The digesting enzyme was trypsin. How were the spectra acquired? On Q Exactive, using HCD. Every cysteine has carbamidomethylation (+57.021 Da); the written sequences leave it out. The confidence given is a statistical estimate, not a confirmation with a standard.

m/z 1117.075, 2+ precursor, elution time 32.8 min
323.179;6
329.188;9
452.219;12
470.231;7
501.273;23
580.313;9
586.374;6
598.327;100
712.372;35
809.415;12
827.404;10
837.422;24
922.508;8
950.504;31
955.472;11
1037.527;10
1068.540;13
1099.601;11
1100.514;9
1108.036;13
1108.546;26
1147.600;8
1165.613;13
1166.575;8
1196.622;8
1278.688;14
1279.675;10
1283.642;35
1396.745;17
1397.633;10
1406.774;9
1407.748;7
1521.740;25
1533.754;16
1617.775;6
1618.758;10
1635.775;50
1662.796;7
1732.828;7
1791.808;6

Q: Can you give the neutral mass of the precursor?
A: Mass (neutral) 2232.135 Da, computed as (m/z − 1.00728) × 2.

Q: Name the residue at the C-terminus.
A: K = lysine.

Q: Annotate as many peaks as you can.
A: [(598.327, "y5"), (1635.775, "b14"), (1283.642, "y11"), (712.372, "y6"), (950.504, "b8"), (1108.546, "prec-NH3(2+)"), (1521.740, "b13"), (837.422, "b7"), (501.273, "y4"), (1396.745, "y12"), (1533.754, "y13"), (1278.688, "b11"), (1165.613, "b10"), (1068.540, "y9"), (1108.036, "prec-H2O(2+)"), (452.219, "internal PPQE"), (809.415, "b14-H2O(2+)"), (955.472, "y8"), (1618.758, "b14-NH3"), (827.404, "y7"), (1037.527, "b9"), (329.188, "b3"), (580.313, "y5-H2O"), (922.508, "a8"), (1196.622, "y10"), (1147.600, "b10-H2O"), (1662.796, "y14"), (1732.828, "b15"), (1617.775, "b14-H2O")]

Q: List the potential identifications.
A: LSQLEEHLSQLQDNPPQEK [99%]